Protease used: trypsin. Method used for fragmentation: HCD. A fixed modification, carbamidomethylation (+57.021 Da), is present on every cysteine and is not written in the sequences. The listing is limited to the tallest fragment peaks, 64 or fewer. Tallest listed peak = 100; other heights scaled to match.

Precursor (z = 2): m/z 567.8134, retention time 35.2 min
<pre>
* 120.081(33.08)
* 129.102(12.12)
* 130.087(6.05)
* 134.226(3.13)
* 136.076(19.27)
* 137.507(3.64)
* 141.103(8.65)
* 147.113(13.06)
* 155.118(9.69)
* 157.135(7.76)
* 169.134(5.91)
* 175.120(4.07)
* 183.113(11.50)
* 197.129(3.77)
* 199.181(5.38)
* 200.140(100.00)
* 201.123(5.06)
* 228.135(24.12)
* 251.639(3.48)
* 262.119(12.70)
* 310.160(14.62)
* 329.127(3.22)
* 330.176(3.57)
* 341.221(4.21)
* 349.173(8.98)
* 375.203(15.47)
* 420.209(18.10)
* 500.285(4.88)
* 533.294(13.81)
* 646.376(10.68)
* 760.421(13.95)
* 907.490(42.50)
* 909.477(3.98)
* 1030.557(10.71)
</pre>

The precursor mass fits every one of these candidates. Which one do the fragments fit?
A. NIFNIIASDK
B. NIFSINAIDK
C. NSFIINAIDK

NIFNIIASDK (A).

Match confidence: 99%
Ion assignments: {"120.081": "imm F", "129.102": "y1-18", "130.087": "y1-17", "147.113": "y1", "200.140": "a2", "228.135": "b2", "262.119": "FN internal", "341.221": "NII internal", "349.173": "y3", "375.203": "b3", "420.209": "y4", "533.294": "y5", "646.376": "y6", "760.421": "y7", "907.490": "y8"}